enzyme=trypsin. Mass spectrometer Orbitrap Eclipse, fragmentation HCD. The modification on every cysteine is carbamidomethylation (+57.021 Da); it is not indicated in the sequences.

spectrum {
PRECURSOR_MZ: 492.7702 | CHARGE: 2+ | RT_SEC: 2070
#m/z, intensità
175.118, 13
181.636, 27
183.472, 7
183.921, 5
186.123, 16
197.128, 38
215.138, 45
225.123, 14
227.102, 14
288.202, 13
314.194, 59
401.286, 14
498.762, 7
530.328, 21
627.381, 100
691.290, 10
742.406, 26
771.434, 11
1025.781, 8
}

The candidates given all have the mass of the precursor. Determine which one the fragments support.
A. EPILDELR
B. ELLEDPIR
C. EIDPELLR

C - EIDPELLR.

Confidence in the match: secure, 99%
Peak assignments: y(1) at 175.118, y(2) at 288.202, y(3) at 401.286, y(4) at 530.328, y(5) at 627.381, y(5)++ at 314.194, y(6) at 742.406, b(2)-H2O at 225.123, a(2) at 215.138, int PE at 227.102